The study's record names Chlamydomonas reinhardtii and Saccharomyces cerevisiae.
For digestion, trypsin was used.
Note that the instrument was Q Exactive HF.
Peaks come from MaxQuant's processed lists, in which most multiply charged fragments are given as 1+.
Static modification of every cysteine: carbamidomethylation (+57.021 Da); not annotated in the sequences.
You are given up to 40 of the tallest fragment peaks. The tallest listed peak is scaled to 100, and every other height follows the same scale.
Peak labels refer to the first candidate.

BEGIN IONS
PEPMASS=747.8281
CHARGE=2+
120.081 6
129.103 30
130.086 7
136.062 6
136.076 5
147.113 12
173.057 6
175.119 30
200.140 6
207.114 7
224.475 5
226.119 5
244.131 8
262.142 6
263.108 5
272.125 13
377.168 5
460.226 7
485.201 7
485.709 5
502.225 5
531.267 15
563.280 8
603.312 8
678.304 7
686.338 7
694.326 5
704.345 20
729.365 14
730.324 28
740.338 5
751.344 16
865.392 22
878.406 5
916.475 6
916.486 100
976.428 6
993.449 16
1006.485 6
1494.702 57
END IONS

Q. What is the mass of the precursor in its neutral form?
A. 1493.642 Da, calculated as (m/z − 1.00728) × 2.

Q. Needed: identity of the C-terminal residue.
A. Arginine [R].

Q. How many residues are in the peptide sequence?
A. Number of residues: 14.

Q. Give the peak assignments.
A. 175.119 y1 +R, 460.226 y4 +NNG, 531.267 y5 +A, 694.326 y6 +Y, 751.344 y7 +G, 865.392 y8 +N, 993.449 y9 +Q, 976.428 y9-NH3, 136.076 imm. Y

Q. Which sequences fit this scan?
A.
1) AANNMQNGYANNGR, probability 99%

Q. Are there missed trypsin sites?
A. Count: 0.

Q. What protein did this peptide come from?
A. Uncharacterized protein YGL082W (YGL082W, P53155, Saccharomyces cerevisiae), residues 327 to 340.

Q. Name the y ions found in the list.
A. y1, y4, y5, y6, y7, y8 and y9.